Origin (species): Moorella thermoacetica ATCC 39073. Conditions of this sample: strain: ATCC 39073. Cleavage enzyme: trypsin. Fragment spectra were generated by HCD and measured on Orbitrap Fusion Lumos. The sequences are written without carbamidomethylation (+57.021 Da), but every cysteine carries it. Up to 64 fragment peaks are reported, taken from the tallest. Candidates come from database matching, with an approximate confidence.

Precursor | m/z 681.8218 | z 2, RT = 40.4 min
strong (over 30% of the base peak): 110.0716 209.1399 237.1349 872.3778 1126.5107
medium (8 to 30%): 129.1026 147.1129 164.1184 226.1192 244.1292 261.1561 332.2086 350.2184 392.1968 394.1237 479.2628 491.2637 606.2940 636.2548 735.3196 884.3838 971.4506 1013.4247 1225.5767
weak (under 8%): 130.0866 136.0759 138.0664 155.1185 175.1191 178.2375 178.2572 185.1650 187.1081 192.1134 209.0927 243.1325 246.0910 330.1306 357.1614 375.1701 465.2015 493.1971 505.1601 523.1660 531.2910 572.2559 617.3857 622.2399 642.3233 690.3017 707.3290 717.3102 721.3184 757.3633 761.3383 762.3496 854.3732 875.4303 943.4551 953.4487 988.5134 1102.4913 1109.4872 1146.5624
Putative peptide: HVLEYDDVMNK
Confidence: 0.99
Mods: none
Elemental formula: C59H91N15O20S
Precursor error: +0.4 ppm
Share of listed intensity explained: 80%
Bond coverage: 10 of 10
Observed mass: 1361.629 Da
Peak identities: 147.1129 (y1), 261.1561 (y2), 392.1968 (y3), 491.2637 (y4), 606.2940 (y5), 721.3184 (y6), 884.3838 (y7), 1013.4247 (y8), 1126.5107 (y9), 1225.5767 (y10), 237.1349 (b2), 350.2184 (b3), 479.2628 (b4), 642.3233 (b5), 872.3778 (b7), 971.4506 (b8), 1102.4913 (b9), 129.1026 (y1-H2O), 130.0866 (y1-NH3), 244.1292 (y2-NH3), 375.1701 (y3-NH3), 1109.4872 (y9-NH3), 332.2086 (b3-H2O), 854.3732 (b7-H2O), 209.1399 (a2), 943.4551 (a8), 243.1325 (internal-LE), 246.0910 (internal-MN), 330.1306 (internal-DDV), 394.1237 (internal-YDD), 493.1971 (internal-YDDV), 523.1660 (internal-EYDD), 110.0716 (imm H), 136.0759 (imm Y)